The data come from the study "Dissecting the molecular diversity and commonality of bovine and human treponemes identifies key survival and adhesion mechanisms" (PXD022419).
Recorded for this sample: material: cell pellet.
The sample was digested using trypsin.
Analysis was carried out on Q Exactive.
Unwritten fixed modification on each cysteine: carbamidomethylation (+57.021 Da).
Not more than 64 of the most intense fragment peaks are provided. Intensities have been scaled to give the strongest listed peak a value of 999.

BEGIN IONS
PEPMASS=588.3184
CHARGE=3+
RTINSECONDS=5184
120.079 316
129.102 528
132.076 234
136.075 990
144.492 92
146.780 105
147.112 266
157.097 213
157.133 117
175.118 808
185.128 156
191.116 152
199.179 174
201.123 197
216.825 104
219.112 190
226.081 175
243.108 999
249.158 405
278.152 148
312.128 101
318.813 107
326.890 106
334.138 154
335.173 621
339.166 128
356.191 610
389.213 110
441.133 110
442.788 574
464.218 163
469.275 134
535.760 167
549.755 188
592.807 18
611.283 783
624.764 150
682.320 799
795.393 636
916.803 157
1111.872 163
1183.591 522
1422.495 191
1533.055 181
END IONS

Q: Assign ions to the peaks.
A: 120.079 (imm. F); 129.102 (y1-18); 147.112 (y1); 157.133 (internal LA-28); 185.128 (internal LA); 191.116 (internal AF-28); 201.123 (internal IS); 219.112 (internal AF); 226.081 (b2-17); 243.108 (b2); 278.152 (y2); 334.138 (internal FEG); 335.173 (y3); 339.166 (b3-17); 356.191 (b3); 464.218 (y4); 469.275 (b4); 611.283 (y5); 682.320 (y6)

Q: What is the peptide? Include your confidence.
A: NQLLADISILAFEGMK
Chance of being right: 99%

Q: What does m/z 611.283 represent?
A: m/z 611.283 is labelled y5, which refers to the last 5 residues (FEGMK), charge 1+.